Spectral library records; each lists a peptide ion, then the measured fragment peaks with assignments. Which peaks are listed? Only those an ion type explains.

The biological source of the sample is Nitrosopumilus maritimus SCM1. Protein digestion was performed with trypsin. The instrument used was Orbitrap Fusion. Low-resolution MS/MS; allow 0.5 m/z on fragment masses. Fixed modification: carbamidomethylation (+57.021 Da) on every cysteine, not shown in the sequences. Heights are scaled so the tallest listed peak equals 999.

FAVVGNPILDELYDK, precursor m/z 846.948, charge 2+
[191.11, 114] [a2] [201.14, 60] [b2-H2O] [219.12, 529] [b2] [262.12, 68] [y2] [318.22, 452] [b3] [389.28, 87] [a4] [417.22, 86] [b4] [425.25, 100] [y3] [439.27, 81] [y7-H2O++] [446.32, 56] [a5]
[538.33, 89] [y4] [553.27, 70] [y9++] [571.29, 92] [b6-NH3] [667.44, 83] [y5 or b7-H2O] [782.43, 150] [y6] [895.48, 142] [y7] [896.53, 58] [y7 13C] [1008.63, 106] [y8 or b10-H2O] [1105.63, 999] [y9] [1106.59, 337] [y9 13C]
[1219.65, 134] [y10] [1220.64, 78] [y10 13C] [1276.68, 696] [y11] [1277.67, 339] [y11 13C] [1375.77, 342] [y12] [1376.73, 178] [y12 13C]
Assignment confidence: almost certain